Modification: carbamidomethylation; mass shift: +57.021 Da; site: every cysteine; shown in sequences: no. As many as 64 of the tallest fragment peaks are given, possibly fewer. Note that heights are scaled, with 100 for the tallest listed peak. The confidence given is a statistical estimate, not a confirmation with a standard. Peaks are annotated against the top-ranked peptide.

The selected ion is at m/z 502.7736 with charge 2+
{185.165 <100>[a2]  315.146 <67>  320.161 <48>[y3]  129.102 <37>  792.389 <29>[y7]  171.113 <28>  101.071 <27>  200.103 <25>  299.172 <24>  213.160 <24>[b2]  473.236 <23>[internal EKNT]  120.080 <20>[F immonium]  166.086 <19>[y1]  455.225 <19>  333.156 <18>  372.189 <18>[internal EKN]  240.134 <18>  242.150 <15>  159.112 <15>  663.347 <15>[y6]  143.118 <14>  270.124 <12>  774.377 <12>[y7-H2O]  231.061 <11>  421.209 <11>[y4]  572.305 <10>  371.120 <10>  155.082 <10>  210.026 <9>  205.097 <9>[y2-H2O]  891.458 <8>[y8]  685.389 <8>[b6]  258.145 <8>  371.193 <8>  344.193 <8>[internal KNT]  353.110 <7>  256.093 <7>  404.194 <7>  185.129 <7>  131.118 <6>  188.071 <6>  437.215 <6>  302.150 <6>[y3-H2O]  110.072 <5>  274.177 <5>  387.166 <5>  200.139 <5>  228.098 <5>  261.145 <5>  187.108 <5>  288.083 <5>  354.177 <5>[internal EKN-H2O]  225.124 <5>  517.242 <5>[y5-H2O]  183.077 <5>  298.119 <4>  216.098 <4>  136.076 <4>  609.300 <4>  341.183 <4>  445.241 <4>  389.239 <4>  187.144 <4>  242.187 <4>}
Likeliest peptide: LVEKNTPGF 0.99
Theoretical neutral mass: 1003.5338 Da
Share of listed intensity explained: 41%
Bonds covered: 6 of 8
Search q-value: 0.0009
Protein match: Isovaleryl-CoA dehydrogenase, mitochondrial (ivd-1, G5EEH6)
Location: 221-229
Species: Caenorhabditis elegans
Precursor neutral mass: 1003.533 Da

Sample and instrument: The sample was obtained from Caenorhabditis elegans. Experimental condition: strain: syp-4::ha(ie29); gfp::cosa-1(meIs8); genotype: HA-tagged SYP-4, GFP-tagged COSA-1; material: meiotic nuclei from germline; time: young adult (48 hours after L1); medium: peptone-enriched nematode growth medium with E. coli OP50; treatment: bait: anti-HA antibody (SYP-4::HA); extract: anti-HA immunoprecipitation, in-gel digestion. Proteolytic enzyme: chymotrypsin.